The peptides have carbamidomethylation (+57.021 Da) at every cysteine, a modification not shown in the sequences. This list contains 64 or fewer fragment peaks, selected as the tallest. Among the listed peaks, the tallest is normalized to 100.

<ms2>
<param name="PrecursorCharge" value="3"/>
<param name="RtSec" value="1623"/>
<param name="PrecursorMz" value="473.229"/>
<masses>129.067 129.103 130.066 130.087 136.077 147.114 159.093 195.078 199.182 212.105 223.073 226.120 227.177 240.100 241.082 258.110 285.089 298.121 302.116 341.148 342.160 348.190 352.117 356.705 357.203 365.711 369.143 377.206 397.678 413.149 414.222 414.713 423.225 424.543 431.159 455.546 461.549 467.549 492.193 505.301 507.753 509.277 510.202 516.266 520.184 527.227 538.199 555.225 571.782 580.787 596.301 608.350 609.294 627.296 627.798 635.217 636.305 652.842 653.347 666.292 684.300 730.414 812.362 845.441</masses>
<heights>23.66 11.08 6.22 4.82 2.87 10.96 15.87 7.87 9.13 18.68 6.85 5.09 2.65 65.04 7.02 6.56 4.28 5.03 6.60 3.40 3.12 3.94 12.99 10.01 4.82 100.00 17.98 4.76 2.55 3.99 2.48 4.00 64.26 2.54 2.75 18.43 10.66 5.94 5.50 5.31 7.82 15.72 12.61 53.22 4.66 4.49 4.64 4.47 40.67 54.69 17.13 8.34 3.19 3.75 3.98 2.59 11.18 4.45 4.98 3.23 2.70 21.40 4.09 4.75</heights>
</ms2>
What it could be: {"EQEWDPQKTEK": "99%"}
Modifications: none; Chemical formula: C61H92N16O23; Organism: Homo sapiens; Measured neutral mass: 1416.665 Da; Residues whose order the peaks leave open: E1-Q2, P6-Q7, T9-E10
Matched peaks:
y6 2+	365.711
b2-H2O	240.100
y7 2+	423.225
y9 2+	580.787
y8 2+	516.266
y9-H2O 2+	571.782
y6	730.414
b3-H2O	369.143
immonium W	159.093
y10-NH3 2+	636.305
y1-H2O	129.103
y1	147.114
y6-H2O 2+	356.705
y8-NH3 2+	507.753
b2-NH3	241.082
internal WD	302.116
b2	258.110
p-NH3 3+	467.549
y4	505.301
internal PQ	226.120
y1-NH3	130.087
y3	377.206
y7	845.441
internal WDPQ	527.227
b4-H2O	555.225
y7-NH3 2+	414.713
internal EWD-H2O	413.149
internal DPQ	341.148
internal EWD	431.159
y7-H2O 2+	414.222

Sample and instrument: Species of origin: Homo sapiens. The digesting enzyme was trypsin. Fragmentation used: HCD.